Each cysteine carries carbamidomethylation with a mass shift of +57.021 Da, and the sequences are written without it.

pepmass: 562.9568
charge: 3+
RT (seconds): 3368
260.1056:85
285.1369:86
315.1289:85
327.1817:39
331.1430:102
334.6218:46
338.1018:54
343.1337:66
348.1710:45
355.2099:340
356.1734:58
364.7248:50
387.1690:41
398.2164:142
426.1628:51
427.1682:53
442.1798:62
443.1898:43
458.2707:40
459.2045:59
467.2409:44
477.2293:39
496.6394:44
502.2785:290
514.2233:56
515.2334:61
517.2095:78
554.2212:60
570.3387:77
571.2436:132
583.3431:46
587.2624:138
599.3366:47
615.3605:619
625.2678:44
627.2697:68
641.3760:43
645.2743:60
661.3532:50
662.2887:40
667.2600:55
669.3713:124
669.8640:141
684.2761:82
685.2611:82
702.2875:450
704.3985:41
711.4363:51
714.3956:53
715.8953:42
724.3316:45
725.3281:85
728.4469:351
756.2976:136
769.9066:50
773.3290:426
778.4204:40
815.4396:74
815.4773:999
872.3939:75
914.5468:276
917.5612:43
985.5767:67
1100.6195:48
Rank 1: MQAQQDAVSLIFHAK
Probability correct: 0.99
Calculated monoisotopic mass: 1685.8559 Da
Error: -4.4 ppm
Cleavages seen: 12 of 14
Observed mass: 1685.849 Da
Order not shown by the fragments: H13-K15
Interpreted peaks: 260.1056 b2, 285.1369 int(FH), 315.1289 int(QDA), 331.1430 b3, 355.2099 y3, 356.1734 int(FHA), 364.7248 y6^2+, 398.2164 int(IFH), 442.1798 b4-NH3, 443.1898 int(AQQD), 459.2045 b4, 502.2785 y4, 587.2624 b5, 615.3605 y5, 669.8640 y12-H2O^2+, 684.2761 b6-H2O, 685.2611 b6-NH3, 702.2875 b6, 714.3956 y13^2+, 728.4469 y6, 756.2976 b7-NH3, 769.9066 y14-NH3^2+, 773.3290 b7, 778.4204 y14^2+, 815.4773 y7, 872.3939 b8, 914.5468 y8, 985.5767 y9, 1100.6195 y10

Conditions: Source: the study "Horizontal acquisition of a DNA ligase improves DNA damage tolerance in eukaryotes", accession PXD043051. The sample under study is from Adineta vaga. Experimental condition: material: whole animal soluble protein extract. Peptides were generated by digestion with trypsin. For these measurements the instrument was timsTOF Pro.